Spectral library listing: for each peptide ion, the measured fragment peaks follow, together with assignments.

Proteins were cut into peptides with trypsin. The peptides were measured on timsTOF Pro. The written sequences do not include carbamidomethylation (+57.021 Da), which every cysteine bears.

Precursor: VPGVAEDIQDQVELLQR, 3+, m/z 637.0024
332.1229 6
341.6693 8
351.2361 6
395.2263 7
416.2576 15 y3
424.2517 6 b5
440.6928 8
462.9998 7
470.7873 7
471.2474 6
477.1909 7
479.2377 7
489.5719 8
501.2144 6
528.6441 6
529.3419 33 y4
551.2385 9
553.7331 7
557.2965 7
563.7145 6
569.2507 12 PGVAED internal
575.1438 6
578.2853 8
602.2095 6
641.3740 12
658.3867 100 y5
668.3275 51 b7
682.3338 6
703.8384 8
725.3226 8
753.4111 7 a8
757.4529 52 y6
773.9145 6
781.4029 32 b8
810.3983 9
885.5034 12 y7
909.4608 10 b9
929.9127 6
983.5183 7 y8-17
1000.5417 19 y8
Confidence: high

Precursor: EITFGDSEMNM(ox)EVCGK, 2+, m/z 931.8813
308.1573 4
326.1728 5 b3-18
344.1831 10 b3
345.1796 5
364.1634 31 y3
455.2291 5
463.2319 9 y4
463.2536 7 a4
473.2406 9 b4-18
491.2455 12 b4
592.2731 16 y5
663.2900 12 b6
686.7639 6 y12(2+)
739.3051 6 y6
750.3251 4 b7
766.2849 4
810.8439 6
853.3508 28 y7
860.3486 9
879.3699 7 b8
889.3815 5
911.4398 14
913.8688 7
924.9247 8
984.3874 21 y8
1113.4270 7 y9
1156.4310 8
1200.4576 9 y10
1372.5205 23 y12
1519.5742 49
1519.5875 6 y13
1602.6257 9 y14-18
1620.6292 52 y14
1843.7362 20
1849.8505 16
1860.8671 6
1860.9200 7
1862.7556 100 p
1862.8273 13
1865.8527 29
Confidence: high

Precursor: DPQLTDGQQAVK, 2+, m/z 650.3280
323.1313 8 b3-18
341.1426 25 b3
409.2034 6
426.2275 5
445.2757 8 y4
448.2754 5
454.2262 5 b4
493.2232 7
500.2084 5
555.2776 8 b5
573.3323 5 y5
595.3114 6
599.2730 5
601.2539 7
630.3525 33 y6
691.3425 12
700.3325 9
714.3407 5
745.3788 30 y7
755.3425 22
813.4073 6
820.3728 8
821.3967 6
825.3785 5
828.4171 8 y8-18
829.3988 6 y8-17
846.4265 100 y8
855.3847 6 b8
884.3774 25
921.4316 26
959.5095 38 y9
966.4190 6 b9-17
985.4307 37
1069.5615 9 y10-18
1070.5400 15 y10-17
1084.4961 6
1087.5684 12 y10
1184.6281 14 y11
1246.5679 8
1299.6405 10 p
Confidence: high

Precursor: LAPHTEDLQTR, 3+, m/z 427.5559
231.0963 8 TE internal
232.5117 5
248.1243 5
259.1381 8 y2-17
276.1670 5 y2
299.1710 8
306.1556 6 APH internal
330.1568 8
346.1225 6 TED internal
369.1861 6
370.1649 9
387.1969 19 y3-17
404.2250 9 y3
432.2089 6
465.1726 7
483.1825 18 HTED internal
483.2477 6
491.7216 5
500.2806 6 y4-17
517.3068 64 y4
560.2380 6
575.2869 7 y10-18(2+)
596.2670 10
598.3031 6
632.3333 56 y5
674.2794 8
744.3734 7
761.3770 74 y6
772.3698 5
800.3958 6
818.4034 16
825.3793 9
829.3871 5
844.4080 12 y7-18
862.4241 100 y7
863.4990 6
872.4056 25
981.4703 37 y8-18
983.4745 5
999.4892 15 y8
Confidence: high